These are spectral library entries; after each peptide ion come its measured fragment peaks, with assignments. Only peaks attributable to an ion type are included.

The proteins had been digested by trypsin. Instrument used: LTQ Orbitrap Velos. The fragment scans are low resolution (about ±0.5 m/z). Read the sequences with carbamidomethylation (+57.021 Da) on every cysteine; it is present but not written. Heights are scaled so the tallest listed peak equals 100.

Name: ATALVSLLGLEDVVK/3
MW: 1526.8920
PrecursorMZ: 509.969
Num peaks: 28
246.18 4 y2
351.76 12 y6^2+
380.36 20 y7^2+
385.39 44 b8^2+
436.92 24 y8^2+
456.27 21 b5
457.25 6 b5 iso1
460.33 13 y4
470.50 19 b10^2+
536.99 15 y10^2+
543.46 4 b6
589.39 42 y5
590.39 8 y5 iso1
638.41 30 b7-H2O
639.47 7 b7-H2O iso1
642.17 10 b13^2+
656.46 44 b7
657.50 11 b7 iso1
678.52 18 y13^2+
691.61 23 b14^2+
702.47 26 y6
703.41 8 y6 iso1
759.48 100 y7
760.46 42 y7 iso1
769.52 9 b8
826.60 10 b9
827.49 3 b9 iso1
872.57 7 y8
Posterior probability: 99%

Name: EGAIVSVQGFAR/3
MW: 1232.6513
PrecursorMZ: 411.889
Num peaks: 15
175.09 9 y1
187.09 10 b2
339.26 18 y6^2+
371.32 11 b4
382.80 100 y7^2+
393.27 49 y3
432.33 85 y8^2+ or y4-H2O
450.25 93 y4
451.27 30 y4 iso1
470.32 17 b5
530.39 18 b11^2+
557.31 13 b6
578.29 53 y5
579.31 14 y5 iso1
656.37 12 b7
Posterior probability: 99%